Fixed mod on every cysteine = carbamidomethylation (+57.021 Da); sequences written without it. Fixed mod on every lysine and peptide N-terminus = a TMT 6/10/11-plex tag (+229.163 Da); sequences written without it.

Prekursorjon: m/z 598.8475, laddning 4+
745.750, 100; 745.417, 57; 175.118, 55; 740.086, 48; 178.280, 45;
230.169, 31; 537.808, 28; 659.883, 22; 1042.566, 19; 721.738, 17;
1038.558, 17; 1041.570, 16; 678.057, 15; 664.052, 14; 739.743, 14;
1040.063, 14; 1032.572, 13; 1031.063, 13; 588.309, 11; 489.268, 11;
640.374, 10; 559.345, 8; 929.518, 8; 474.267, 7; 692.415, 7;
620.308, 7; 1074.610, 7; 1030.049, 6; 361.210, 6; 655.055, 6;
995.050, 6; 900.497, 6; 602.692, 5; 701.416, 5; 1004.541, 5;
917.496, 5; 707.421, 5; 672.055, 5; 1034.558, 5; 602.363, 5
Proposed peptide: MQMLKLDKENAIDR
Posterior probability: 98%
Competing matches: none in contention
Modified residues: only the fixed ones
Formula: C95[13C]12H185N24[15N]3O29S2
Theoretical neutral mass: 2391.3587 Da
Mass error: +0.9 ppm
Matched intensity: 41%
Bonds covered: 9 of 13
Observed mass: 2391.361 Da
Fragment assignments: 175.118 (y1); 230.169 (whole tag); 361.210 (b1); 474.267 (y4); 489.268 (b2); 537.808 (y7^2); 559.345 (b8^3); 588.309 (y5); 620.308 (b3); 640.374 (b10^3); 659.883 (b7^2); 664.052 (b11^3); 678.057 (y13^3); 740.086 (b13^3); 1074.610 (y7)

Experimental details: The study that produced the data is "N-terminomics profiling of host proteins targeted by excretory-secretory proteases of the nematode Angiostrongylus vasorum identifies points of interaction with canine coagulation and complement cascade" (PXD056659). Species in the dataset: Canis lupus familiaris and Angiostrongylus vasorum. Digestion was done with trypsin. Data were collected with HCD fragmentation on Orbitrap Fusion Lumos.